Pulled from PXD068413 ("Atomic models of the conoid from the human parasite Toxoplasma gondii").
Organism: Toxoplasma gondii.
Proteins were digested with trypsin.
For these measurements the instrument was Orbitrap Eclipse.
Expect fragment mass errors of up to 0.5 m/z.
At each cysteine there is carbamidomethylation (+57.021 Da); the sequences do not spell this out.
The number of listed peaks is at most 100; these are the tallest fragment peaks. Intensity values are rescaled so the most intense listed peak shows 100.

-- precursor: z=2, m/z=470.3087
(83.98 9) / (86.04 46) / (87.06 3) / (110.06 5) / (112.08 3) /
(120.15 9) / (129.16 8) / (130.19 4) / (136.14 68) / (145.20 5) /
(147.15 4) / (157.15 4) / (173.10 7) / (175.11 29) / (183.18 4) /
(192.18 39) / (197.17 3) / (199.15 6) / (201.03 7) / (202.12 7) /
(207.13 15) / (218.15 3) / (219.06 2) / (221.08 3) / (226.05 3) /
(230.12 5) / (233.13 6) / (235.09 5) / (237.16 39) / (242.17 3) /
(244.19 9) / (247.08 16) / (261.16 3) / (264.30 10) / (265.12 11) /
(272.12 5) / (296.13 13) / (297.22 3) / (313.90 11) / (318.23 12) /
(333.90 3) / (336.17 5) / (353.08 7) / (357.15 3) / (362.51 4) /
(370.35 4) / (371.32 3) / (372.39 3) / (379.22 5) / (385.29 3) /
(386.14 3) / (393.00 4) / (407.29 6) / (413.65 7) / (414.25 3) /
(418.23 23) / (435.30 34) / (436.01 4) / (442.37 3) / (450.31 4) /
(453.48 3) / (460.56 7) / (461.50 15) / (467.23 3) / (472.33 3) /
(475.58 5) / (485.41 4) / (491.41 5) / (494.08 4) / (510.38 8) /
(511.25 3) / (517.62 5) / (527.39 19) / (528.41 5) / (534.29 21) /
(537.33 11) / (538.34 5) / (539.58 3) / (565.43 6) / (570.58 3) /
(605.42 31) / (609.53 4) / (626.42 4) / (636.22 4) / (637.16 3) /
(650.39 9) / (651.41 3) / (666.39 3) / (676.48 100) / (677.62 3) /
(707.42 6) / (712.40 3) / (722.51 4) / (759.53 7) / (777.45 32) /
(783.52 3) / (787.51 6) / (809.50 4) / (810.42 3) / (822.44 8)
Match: LSLVPVRR
Conf.: 0.50
Lower-ranked matches: LSIVPVRR, probability 0.50
The I/L forms fit the peaks equally well.
Interpreted peaks, assuming the first:
175.11 y_1 +R
527.39 y_4 +PVR
264.30 y_4++
626.42 y_5 +V
313.90 y_5++
201.03 b_2 +LS
510.38 b_5 +LVP
183.18 b_2-H2O
296.13 b_3-H2O
173.10 a_2
461.50 parent-H2O++
511.25 b_5 M+1
528.41 y_4 M+1